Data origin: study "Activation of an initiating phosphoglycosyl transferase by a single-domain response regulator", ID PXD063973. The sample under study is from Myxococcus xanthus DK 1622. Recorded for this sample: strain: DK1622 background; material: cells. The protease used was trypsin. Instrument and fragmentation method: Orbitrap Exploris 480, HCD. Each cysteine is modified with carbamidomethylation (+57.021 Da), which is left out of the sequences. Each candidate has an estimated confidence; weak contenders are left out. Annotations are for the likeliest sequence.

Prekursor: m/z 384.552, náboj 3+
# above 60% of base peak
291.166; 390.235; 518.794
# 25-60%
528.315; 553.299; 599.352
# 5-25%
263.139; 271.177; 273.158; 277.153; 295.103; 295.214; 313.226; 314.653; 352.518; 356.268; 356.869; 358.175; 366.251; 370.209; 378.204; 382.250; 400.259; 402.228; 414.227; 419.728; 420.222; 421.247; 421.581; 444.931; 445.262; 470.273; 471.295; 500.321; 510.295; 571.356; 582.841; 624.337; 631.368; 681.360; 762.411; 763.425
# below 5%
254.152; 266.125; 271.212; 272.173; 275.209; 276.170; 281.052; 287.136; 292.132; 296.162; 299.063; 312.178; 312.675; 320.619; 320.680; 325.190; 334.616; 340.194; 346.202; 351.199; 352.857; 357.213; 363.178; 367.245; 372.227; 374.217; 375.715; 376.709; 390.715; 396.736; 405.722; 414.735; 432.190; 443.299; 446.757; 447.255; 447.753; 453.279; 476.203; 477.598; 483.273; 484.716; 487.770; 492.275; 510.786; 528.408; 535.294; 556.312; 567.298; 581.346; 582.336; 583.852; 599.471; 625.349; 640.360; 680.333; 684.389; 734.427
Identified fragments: 291.166 -> y3+ +SGK, 390.235 -> y4+ +V, 553.299 -> y5+ +Y, 277.153 -> y5++, 624.337 -> y6+ +A, 312.675 -> y6++, 681.360 -> y7+ +G, 420.222 -> y9++ +SA, 313.226 -> b3+ +KLA, 400.259 -> b4+ +S, 471.295 -> b5+ +A, 528.315 -> b6+ +G, 599.352 -> b7+ +A, 762.411 -> b8+ +Y, 273.158 -> y3-H2O+, 372.227 -> y4-H2O+, 535.294 -> y5-H2O+, 295.214 -> b3-H2O+, 382.250 -> b4-H2O+, 453.279 -> b5-H2O+, 581.346 -> b7-H2O+, 443.299 -> a5+, 500.321 -> a6+, 571.356 -> a7+, 263.139 -> int YV, 287.136 -> int ASAG, 292.132 -> int GAY
Candidates:
* KLASAGAYVSGK	99%
PTMs: none | Calculated monoisotopic mass: 1150.6346 Da | Intensity explained: 54% | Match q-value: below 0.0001 | Organism: Myxococcus xanthus | Order taken from the database: K1-A3, S10-K12